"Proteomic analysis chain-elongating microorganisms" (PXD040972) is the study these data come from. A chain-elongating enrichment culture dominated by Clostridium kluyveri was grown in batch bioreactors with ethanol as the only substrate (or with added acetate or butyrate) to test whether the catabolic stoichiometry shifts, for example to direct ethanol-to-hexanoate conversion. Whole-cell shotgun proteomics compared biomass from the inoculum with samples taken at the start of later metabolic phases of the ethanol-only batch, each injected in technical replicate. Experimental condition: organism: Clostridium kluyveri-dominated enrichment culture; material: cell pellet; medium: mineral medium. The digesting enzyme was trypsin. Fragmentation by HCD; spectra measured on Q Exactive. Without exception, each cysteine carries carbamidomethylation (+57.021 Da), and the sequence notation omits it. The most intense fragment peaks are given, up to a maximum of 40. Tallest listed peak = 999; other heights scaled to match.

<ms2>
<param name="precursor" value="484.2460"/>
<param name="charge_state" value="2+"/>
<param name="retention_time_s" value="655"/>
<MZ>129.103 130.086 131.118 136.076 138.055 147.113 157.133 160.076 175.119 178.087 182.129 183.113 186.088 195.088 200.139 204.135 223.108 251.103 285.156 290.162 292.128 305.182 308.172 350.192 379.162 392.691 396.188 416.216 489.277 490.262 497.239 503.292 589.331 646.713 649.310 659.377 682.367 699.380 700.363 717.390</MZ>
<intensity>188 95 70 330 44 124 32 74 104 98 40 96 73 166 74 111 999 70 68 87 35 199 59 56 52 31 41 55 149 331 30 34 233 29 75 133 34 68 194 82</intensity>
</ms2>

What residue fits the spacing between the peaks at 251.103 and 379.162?
A residue mass of 128.059, that of glutamine (Q), matches the observed gap of 128.059.

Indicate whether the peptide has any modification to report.
Negative.

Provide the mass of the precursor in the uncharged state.
Mass (neutral) 966.477 Da, computed as (m/z − 1.00728) × 2.

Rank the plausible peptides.
SYQVGQTGK, 0.99

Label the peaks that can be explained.
- y1, 147.113
- y2, 204.135
- y3, 305.182
- y5, 490.262
- y6, 589.331
- y7, 717.390
- b2, 251.103
- b3, 379.162
- y1-H2O, 129.103
- y1-NH3, 130.086
- y4-NH3, 416.216
- y7-H2O, 699.380
- y7-NH3, 700.363
- y7-H2O++, 350.192
- a2, 223.108
- internal-GQ, 186.088
- internal-QVG, 285.156
- internal-YQ, 292.128
- imm. Y, 136.076

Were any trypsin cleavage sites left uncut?
The peptide contains none.

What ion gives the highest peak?
That peak, m/z 223.108, is a2: the first 2 residues (SY), charge 1+, minus CO.

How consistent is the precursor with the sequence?
Compared with the calculated m/z (484.2458), the error amounts to +0.4 ppm.

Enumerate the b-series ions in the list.
b2 and b3.